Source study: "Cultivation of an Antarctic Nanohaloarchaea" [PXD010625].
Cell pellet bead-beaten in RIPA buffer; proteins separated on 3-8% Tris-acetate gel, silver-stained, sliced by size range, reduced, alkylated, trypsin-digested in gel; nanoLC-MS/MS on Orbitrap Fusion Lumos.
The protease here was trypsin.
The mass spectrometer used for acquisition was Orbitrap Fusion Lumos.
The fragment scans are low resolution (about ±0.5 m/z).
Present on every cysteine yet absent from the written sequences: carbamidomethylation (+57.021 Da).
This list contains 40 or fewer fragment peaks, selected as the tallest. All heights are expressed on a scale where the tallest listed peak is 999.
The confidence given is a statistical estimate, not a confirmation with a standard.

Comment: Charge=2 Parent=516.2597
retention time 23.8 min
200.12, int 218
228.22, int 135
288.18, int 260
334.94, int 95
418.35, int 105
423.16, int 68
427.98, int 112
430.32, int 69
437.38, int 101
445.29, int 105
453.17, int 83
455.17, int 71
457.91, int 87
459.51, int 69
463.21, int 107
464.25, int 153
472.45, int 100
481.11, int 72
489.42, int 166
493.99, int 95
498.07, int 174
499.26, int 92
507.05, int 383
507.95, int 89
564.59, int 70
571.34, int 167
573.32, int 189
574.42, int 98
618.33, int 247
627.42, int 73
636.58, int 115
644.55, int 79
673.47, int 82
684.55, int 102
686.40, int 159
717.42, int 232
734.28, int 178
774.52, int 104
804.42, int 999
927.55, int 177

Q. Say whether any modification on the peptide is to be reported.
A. Nope.

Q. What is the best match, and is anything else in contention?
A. NLSVEAGGER [secure]

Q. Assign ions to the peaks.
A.
- a2, 200.12
- b2, 228.22
- y4, 418.35
- y9++, 459.51
- y5, 489.42
- precursor-H2O++, 507.05
- y6, 618.33
- y7, 717.42
- y8, 804.42